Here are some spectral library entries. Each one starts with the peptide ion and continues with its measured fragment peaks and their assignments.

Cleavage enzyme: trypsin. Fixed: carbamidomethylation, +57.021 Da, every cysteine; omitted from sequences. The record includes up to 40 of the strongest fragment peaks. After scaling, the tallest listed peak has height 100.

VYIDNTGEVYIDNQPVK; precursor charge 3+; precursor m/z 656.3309
110.071,17
120.081,9
129.102,24 <y1-H2O>
136.076,100 <imm Y>
147.112,21 <y1>
159.091,6
175.119,7
201.123,6
215.138,6
235.143,18 <a2>
249.159,9
263.139,9 <b2>
283.143,10
300.154,5
341.505,6
343.233,25 <y3>
585.333,9 <y5>
616.254,6
634.282,6
700.359,42 <y6>
707.960,5
813.443,34 <y7>
888.472,6
892.404,9 <b8>
976.506,39 <y8>
1868.517,6
Reliability: 0.99

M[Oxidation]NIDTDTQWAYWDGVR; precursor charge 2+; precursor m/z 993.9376
129.102,9
136.075,13 <imm Y>
175.118,33 <y1>
181.060,7
183.149,14
198.087,19 <b2-CH4SO>
211.144,12
214.963,14
217.064,32
245.058,15 <b2-NH3>
262.085,100 <b2>
283.139,7
294.144,9
311.170,20 <b3-CH4SO>
330.147,10
331.208,96 <y3>
347.173,14 <a3>
350.218,10
358.141,8 <b3-NH3>
375.169,82 <b3>
446.234,23 <y4>
473.168,8 <b4-NH3>
490.195,19 <b4>
632.313,56 <y5>
795.376,60 <y6>
866.413,68 <y7>
1052.493,65 <y8>
1074.550,9
1163.522,10 <y9-NH3>
1175.599,15
1180.551,29 <y9>
1281.598,43 <y10>
1338.661,8
1396.625,28 <y11>
1425.688,10
1497.675,31 <y12>
1556.741,8
1594.682,10 <y13-H2O>
1612.698,60 <y13>
1725.782,12 <y14>
Reliability: 0.99